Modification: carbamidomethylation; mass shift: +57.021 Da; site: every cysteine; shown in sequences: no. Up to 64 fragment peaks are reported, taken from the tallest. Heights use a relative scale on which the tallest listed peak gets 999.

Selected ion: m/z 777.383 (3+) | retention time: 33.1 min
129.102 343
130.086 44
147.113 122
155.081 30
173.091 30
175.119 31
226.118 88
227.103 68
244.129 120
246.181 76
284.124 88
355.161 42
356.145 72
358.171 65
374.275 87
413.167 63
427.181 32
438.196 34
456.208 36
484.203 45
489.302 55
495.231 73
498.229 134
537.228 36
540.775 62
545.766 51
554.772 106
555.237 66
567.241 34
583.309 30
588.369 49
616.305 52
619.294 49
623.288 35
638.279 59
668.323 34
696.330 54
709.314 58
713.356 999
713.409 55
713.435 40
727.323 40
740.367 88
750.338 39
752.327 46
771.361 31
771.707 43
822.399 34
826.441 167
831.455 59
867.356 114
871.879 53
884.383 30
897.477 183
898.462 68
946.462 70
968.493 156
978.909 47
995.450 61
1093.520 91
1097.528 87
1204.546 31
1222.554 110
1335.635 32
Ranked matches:
1) KN[Deamidated]NHQEDKIEFDNEVDKVK [leaning]
2) KNN[Deamidated]HQEDKIEFDNEVDKVK [doubtful]
From protein: Receptor-type tyrosine-protein phosphatase C (PTPRC, P08575)
Species: Homo sapiens
Fragment ions for the first candidate:
129.102 y1-H2O
130.086 y1-NH3
147.113 y1
226.118 b2-H2O
227.103 b2-NH3
244.129 b2
246.181 y2
358.171 b3
374.275 y3
489.302 y4
495.231 b4
498.229 b8++
545.766 b9-H2O++
554.772 b9++
588.369 y5
619.294 b10++
623.288 b5
750.338 b12++
752.327 b6
771.707 p-NH3+++
831.455 y7
867.356 b7
871.879 b14++
995.450 b8

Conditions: Derived from Homo sapiens. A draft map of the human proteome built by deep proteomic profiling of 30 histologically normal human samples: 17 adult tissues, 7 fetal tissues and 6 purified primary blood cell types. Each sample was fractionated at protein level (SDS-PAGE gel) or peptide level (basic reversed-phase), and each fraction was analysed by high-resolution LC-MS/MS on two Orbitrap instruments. Conditions of this sample: clinical group: histologically normal; time: adult; material: CD8+ T cells; extract: basic reversed-phase peptide fractionation; method: basic reversed-phase fractionation, LTQ Orbitrap Elite; fraction: 16. Proteolysis was carried out with trypsin. The data were collected using HCD fragmentation.